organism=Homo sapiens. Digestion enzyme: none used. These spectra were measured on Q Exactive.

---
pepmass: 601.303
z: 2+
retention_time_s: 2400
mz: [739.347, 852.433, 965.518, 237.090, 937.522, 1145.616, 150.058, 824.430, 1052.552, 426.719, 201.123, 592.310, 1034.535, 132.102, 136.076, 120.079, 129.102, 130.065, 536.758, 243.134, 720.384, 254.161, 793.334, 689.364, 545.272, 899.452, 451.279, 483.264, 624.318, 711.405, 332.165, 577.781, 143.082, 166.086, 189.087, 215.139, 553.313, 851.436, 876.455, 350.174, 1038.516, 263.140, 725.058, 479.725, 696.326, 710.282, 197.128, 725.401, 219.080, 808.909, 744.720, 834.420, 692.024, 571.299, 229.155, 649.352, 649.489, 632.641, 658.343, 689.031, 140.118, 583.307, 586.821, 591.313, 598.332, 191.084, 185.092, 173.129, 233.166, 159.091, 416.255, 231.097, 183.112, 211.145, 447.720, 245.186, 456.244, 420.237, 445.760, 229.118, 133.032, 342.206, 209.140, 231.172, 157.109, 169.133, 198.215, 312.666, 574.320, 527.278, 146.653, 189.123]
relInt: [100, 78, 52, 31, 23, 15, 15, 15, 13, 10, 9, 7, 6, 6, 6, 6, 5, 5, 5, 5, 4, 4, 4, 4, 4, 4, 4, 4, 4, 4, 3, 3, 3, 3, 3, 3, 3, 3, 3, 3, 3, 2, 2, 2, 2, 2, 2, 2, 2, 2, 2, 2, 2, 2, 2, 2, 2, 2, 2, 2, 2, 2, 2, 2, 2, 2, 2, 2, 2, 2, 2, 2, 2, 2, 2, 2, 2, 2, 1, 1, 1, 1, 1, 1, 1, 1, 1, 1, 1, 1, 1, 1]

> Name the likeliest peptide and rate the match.
RPQGGQDILSM (secure)

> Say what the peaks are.
739.347 (b(7)), 852.433 (b(8)), 965.518 (b(9)), 237.090 (y(2)), 937.522 (a(9)), 150.058 (y(1)), 1052.552 (b(10)), 426.719 (b(8) 2+), 201.123 (int. LS), 1034.535 (b(10)-H2O), 254.161 (b(2)), 483.264 (b(9) 2+), 624.318 (b(6)), 332.165 (y(3)-H2O), 350.174 (y(3)), 219.080 (y(2)-H2O), 834.420 (b(8)-H2O), 173.129 (int. LS-CO), 183.112 (int. LS-H2O), 229.118 (int. DI), 312.666 (b(6) 2+)

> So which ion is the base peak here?
The peak at m/z 739.347 is b(7): the first 7 residues (RPQGGQD), charge 1+.

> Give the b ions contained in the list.
b2, b6, b7, b8, b9 and b10.

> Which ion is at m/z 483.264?
The peak at m/z 483.264 is b(9) 2+: the first 9 residues (RPQGGQDIL), charge 2+.